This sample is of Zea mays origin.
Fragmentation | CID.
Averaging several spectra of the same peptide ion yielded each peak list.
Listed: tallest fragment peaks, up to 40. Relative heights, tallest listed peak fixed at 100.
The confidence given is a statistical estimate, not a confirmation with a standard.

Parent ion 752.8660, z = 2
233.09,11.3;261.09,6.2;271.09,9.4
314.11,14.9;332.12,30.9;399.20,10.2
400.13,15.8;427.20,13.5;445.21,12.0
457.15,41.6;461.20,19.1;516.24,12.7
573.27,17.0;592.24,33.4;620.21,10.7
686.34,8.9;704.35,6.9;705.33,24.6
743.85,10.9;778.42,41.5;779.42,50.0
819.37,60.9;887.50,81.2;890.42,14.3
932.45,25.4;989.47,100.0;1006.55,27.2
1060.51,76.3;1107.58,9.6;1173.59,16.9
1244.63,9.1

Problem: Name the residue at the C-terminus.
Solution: That is arginine (R).

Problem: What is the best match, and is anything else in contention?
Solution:
- EMALAGLNLMNDGR, probability 99%

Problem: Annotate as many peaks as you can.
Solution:
- y4, 461.20
- y5 +M, 592.24
- y6 +L, 705.33
- y7 +N, 819.37
- y8 +L, 932.45
- y9 +G, 989.47
- y10 +A, 1060.51
- y11 +L, 1173.59
- y12 +A, 1244.63
- b2 +EM, 261.09
- b3 +A, 332.12
- b4 +L, 445.21
- b5 +A, 516.24
- b6 +G, 573.27
- b7 +L, 686.34
- b3-18, 314.11
- b4-18, 427.20
- a2, 233.09
- p-18^2+, 743.85

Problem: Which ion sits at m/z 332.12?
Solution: At m/z 332.12 the ion is b3, which denotes the first 3 residues (EMA), charge 1+.

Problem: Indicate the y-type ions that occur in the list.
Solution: y4, y5, y6, y7, y8, y9, y10, y11 and y12.